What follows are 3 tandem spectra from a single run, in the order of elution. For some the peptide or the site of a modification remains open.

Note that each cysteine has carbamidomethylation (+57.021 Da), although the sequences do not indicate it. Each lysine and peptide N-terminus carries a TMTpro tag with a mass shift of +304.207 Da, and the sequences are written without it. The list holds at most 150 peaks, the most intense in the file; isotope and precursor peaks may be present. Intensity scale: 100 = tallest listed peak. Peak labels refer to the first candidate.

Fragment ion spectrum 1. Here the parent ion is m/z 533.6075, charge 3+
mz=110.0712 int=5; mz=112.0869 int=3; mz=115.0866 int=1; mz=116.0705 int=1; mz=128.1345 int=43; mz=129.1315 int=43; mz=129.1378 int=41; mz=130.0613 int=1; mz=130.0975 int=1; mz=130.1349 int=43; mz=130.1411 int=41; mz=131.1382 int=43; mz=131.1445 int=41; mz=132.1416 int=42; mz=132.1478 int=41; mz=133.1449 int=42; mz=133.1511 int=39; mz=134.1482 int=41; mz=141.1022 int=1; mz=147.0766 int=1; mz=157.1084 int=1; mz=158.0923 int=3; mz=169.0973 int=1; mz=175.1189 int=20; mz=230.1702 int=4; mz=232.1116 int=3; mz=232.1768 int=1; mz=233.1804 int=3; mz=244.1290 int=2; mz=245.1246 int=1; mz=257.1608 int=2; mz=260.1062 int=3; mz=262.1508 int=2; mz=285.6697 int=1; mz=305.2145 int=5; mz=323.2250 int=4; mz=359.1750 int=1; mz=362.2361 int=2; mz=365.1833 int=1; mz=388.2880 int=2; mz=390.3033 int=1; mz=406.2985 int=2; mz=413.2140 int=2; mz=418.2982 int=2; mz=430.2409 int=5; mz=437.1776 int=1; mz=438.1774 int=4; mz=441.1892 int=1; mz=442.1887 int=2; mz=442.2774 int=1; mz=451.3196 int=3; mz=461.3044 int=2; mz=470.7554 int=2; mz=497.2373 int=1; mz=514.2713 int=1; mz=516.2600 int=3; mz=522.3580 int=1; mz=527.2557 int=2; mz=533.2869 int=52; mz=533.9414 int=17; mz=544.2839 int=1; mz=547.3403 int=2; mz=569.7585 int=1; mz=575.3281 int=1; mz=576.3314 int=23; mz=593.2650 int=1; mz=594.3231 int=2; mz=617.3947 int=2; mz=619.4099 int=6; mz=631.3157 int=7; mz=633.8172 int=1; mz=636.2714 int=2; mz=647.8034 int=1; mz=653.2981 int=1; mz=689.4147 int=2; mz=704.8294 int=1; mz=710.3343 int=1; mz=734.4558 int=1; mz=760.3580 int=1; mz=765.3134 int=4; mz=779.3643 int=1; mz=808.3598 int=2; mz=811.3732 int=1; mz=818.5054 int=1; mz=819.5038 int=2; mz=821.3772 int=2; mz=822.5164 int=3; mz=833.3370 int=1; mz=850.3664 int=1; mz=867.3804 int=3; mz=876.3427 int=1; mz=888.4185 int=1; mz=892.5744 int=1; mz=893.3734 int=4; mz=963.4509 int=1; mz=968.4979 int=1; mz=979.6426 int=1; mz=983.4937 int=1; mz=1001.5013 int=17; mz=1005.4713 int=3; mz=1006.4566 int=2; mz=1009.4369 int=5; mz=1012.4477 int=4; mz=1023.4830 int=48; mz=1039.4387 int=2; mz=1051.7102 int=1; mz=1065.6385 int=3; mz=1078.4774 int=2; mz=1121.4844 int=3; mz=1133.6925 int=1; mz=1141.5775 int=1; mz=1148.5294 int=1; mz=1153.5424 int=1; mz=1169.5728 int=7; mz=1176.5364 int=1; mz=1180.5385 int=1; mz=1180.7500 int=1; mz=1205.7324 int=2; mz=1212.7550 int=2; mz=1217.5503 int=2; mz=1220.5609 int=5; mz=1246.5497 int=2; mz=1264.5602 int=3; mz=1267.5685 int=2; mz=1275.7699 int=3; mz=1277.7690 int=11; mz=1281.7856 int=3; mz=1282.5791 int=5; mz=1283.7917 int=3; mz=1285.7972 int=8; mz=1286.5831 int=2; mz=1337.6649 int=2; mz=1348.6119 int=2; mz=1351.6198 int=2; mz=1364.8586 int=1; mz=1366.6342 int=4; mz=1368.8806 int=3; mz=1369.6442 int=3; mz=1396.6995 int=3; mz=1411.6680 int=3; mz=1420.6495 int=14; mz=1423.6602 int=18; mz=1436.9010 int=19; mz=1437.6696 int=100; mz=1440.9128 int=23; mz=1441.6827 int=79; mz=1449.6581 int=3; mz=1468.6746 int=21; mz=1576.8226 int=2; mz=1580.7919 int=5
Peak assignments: [(175.1189, "y1 +R"), (262.1508, "y2 +S"), (430.2409, "y4 +PA"), (544.2839, "y5 +N"), (631.3157, "y6 +S"), (1023.4830, "y9 +LQE(na)"), (569.7585, "y10²⁺ +D"), (362.2361, "b1 +G"), (461.3044, "b2 +V"), (576.3314, "b3 +D"), (689.4147, "b4 +L"), (968.4979, "b6 +QE(na)"), (1169.5728, "b8 +SN"), (1337.6649, "b10 +PA"), (157.1084, "y1-H2O"), (158.0923, "y1-NH3"), (245.1246, "y2-NH3"), (413.2140, "y4-NH3"), (527.2557, "y5-NH3"), (765.3134, "y7-NH3"), (893.3734, "y8-NH3"), (1005.4713, "y9-H2O"), (1006.4566, "y9-NH3"), (1121.4844, "y10-NH3"), (1220.5609, "y11-NH3"), (1141.5775, "a8"), (112.0869, "imm(R-NH3)"), (305.2145, "tag ion"), (128.1345, "reporter ion"), (129.1315, "reporter ion"), (129.1378, "reporter ion"), (130.1349, "reporter ion"), (130.1411, "reporter ion"), (131.1382, "reporter ion"), (131.1445, "reporter ion"), (132.1416, "reporter ion"), (132.1478, "reporter ion"), (133.1449, "reporter ion"), (133.1511, "reporter ion"), (134.1482, "reporter ion")]
Potential peptides:
1. GVDLQESNPASR with a sodium ion in place of a proton (+21.982 Da); the site is not settled - 90%
Neutral mass: 1597.801 Da

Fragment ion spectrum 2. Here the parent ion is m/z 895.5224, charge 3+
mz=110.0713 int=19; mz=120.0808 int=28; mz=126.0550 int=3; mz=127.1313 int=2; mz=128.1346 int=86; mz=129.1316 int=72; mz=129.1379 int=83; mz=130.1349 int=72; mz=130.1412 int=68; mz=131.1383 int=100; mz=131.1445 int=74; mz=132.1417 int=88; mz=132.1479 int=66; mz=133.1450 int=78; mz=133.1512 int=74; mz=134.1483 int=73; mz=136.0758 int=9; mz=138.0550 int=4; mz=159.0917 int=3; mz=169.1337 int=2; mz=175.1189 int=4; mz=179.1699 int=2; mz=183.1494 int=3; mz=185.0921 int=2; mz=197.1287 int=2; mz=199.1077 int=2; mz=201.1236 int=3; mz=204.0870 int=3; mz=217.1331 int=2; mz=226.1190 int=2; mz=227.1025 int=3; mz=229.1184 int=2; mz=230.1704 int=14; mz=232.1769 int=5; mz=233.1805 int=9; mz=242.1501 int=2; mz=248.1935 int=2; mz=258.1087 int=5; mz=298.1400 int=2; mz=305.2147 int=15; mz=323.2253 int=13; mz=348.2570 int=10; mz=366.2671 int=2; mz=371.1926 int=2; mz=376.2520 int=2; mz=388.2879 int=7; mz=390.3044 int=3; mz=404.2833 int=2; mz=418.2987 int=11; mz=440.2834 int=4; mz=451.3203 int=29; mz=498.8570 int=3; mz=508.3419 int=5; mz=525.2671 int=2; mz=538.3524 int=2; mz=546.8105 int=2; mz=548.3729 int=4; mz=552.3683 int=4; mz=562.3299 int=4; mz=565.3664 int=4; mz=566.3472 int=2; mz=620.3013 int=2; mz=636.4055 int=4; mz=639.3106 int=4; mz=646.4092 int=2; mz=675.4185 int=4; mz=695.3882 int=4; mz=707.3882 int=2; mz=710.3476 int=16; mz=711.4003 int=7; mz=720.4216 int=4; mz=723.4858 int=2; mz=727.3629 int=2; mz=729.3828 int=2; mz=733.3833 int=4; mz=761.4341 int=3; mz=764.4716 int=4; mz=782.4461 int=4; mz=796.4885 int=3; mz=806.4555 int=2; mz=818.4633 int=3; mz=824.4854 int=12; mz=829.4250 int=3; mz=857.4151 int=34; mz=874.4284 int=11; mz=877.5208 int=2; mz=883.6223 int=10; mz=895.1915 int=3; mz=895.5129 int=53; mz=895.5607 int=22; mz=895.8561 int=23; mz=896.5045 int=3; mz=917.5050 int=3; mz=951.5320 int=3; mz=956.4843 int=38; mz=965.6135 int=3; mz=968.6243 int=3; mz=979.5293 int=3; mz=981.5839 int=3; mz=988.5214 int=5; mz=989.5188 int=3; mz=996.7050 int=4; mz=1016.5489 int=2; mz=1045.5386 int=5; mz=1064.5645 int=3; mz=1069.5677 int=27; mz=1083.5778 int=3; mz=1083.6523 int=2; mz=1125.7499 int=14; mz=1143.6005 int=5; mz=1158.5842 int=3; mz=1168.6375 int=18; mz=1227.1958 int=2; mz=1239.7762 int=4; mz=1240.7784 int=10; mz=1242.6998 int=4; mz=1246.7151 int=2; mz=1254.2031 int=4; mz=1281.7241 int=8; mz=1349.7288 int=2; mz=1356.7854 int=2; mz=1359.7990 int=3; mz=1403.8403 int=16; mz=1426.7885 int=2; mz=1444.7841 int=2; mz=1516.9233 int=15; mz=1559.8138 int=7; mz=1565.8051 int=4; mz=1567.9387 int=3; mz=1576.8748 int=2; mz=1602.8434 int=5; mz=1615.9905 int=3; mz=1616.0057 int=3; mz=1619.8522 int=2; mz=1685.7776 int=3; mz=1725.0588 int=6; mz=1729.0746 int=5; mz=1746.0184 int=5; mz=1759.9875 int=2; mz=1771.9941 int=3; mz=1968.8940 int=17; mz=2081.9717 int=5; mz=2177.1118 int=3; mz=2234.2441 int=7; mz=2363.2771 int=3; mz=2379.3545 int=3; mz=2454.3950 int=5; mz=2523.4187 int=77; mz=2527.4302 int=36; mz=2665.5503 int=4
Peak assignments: [(451.3203, "y1 +K"), (883.6223, "y2 +K"), (996.7050, "y3 +I"), (498.8570, "y3²⁺"), (1125.7499, "y4 +E"), (1240.7784, "y5 +D"), (1403.8403, "y6 +Y"), (1516.9233, "y7 +L"), (1615.9905, "y8 +V"), (1729.0746, "y9 +L"), (525.2671, "b2 +GM(diox)"), (639.3106, "b4 +GG"), (710.3476, "b5 +A"), (857.4151, "b6 +F"), (956.4843, "b7 +V"), (1069.5677, "b8 +L"), (1168.6375, "b9 +V"), (1281.7241, "b10 +L"), (1444.7841, "b11 +Y"), (1559.8138, "b12 +D"), (2234.2441, "b15 +EIK"), (829.4250, "a6"), (120.0808, "imm(F)"), (136.0758, "imm(Y)"), (305.2147, "tag ion"), (127.1313, "reporter ion"), (128.1346, "reporter ion"), (129.1316, "reporter ion"), (129.1379, "reporter ion"), (130.1349, "reporter ion"), (130.1412, "reporter ion"), (131.1383, "reporter ion"), (131.1445, "reporter ion"), (132.1417, "reporter ion"), (132.1479, "reporter ion"), (133.1450, "reporter ion"), (133.1512, "reporter ion"), (134.1483, "reporter ion")]
Potential peptides:
1. GM(diox)GGAFVLVLYDEIKK - 85%
Neutral mass: 2683.545 Da

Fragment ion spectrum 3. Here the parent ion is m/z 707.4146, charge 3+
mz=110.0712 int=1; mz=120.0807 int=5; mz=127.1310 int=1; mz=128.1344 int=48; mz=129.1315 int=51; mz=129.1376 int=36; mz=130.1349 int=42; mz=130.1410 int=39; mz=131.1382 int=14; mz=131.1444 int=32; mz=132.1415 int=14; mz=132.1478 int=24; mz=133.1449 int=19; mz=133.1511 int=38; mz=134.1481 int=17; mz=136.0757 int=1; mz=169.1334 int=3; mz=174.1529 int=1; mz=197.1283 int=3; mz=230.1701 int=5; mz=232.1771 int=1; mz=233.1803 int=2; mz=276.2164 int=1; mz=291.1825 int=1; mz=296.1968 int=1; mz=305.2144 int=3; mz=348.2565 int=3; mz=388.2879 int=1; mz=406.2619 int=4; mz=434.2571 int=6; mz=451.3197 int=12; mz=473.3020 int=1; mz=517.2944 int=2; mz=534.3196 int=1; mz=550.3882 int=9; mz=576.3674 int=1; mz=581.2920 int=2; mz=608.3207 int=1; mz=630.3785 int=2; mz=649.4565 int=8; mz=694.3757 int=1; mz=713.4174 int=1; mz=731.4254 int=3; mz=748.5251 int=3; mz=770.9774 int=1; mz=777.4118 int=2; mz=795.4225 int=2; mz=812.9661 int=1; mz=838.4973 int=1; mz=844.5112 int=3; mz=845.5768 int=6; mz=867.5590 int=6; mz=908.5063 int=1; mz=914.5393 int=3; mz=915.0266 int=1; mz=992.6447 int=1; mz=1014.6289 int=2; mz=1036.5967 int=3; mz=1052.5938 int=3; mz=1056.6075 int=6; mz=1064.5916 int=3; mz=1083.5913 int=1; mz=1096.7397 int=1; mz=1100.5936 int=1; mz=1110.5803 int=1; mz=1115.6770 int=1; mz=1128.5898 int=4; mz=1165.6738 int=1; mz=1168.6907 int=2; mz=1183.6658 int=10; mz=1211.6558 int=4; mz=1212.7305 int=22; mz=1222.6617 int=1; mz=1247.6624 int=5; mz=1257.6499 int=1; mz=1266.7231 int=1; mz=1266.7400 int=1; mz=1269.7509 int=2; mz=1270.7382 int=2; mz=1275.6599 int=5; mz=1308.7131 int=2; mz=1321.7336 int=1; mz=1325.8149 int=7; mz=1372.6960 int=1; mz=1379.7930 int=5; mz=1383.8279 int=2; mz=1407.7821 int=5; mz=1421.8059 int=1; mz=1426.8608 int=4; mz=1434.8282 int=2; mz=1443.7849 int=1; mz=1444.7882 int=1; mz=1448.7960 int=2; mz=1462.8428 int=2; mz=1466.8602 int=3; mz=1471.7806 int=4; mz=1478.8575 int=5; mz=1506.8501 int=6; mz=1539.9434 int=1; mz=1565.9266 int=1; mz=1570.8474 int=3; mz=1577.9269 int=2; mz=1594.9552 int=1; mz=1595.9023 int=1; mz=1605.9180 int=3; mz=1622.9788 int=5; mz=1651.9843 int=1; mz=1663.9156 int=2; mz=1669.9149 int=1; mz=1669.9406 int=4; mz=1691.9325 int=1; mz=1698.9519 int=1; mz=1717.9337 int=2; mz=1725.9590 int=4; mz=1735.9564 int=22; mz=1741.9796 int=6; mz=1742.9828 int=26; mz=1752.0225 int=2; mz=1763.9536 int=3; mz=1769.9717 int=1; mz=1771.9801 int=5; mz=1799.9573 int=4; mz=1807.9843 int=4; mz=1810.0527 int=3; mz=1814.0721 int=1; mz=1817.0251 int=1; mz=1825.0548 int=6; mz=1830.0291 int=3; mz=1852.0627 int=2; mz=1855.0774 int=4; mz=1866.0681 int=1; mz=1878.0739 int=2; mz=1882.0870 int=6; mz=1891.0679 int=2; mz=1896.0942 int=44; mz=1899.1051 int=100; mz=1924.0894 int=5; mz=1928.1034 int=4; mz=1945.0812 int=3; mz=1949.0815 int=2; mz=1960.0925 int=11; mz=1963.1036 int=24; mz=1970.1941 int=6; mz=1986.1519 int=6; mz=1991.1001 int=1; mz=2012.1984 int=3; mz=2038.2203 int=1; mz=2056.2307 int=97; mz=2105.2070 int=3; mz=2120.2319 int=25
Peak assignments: none
Potential peptides: no confident match
Neutral mass: 2119.222 Da

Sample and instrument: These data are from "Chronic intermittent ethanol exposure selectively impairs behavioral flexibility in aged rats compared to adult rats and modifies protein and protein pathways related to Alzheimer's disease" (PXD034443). Species sampled: Rattus norvegicus. Experimental condition: material: hippocampus; time: aged (70 weeks old at start); tmt mix: ethanol gavage and water gavage rats; fraction: 15. Proteins were digested with trypsin. Recorded on Q Exactive HF.